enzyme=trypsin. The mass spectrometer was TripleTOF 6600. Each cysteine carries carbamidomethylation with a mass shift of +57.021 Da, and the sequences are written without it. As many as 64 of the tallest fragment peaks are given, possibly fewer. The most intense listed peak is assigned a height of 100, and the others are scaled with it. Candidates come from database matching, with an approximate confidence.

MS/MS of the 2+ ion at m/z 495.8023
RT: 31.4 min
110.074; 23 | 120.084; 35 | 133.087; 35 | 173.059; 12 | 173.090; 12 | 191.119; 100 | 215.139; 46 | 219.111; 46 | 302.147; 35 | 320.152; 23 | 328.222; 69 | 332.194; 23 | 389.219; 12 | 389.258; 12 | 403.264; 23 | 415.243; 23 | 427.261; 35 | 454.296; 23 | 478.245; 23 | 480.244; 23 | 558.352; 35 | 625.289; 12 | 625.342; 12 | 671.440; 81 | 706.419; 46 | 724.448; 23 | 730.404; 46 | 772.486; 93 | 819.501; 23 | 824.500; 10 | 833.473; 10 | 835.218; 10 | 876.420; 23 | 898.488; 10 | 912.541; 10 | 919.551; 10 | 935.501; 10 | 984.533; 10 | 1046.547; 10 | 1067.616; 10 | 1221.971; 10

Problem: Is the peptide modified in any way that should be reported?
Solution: No, there is none to report.

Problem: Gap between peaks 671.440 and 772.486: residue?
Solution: The observed gap, 101.046, agrees with the residue mass of threonine (T), 101.048.

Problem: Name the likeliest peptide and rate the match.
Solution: AFTLLLQGK
ID confidence: firm
Also possible: n/a

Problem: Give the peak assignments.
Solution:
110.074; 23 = unknown | 120.084; 35 = unknown | 133.087; 35 = unknown | 173.059; 12 = unknown | 173.090; 12 = unknown | 191.119; 100 = a2 | 215.139; 46 = internal TL | 219.111; 46 = b2 | 302.147; 35 = b3-18 | 320.152; 23 = unknown | 328.222; 69 = internal TLL | 332.194; 23 = y3 | 389.219; 12 = unknown | 389.258; 12 = unknown | 403.264; 23 = unknown | 415.243; 23 = unknown | 427.261; 35 = y4-18 | 454.296; 23 = unknown | 478.245; 23 = unknown | 480.244; 23 = unknown | 558.352; 35 = y5 | 625.289; 12 = unknown | 625.342; 12 = unknown | 671.440; 81 = y6 | 706.419; 46 = unknown | 724.448; 23 = unknown | 730.404; 46 = unknown | 772.486; 93 = y7 | 819.501; 23 = unknown | 824.500; 10 = unknown | 833.473; 10 = unknown | 835.218; 10 = unknown | 876.420; 23 = unknown | 898.488; 10 = unknown | 912.541; 10 = unknown | 919.551; 10 = y8 | 935.501; 10 = unknown | 984.533; 10 = unknown | 1046.547; 10 = unknown | 1067.616; 10 = unknown | 1221.971; 10 = unknown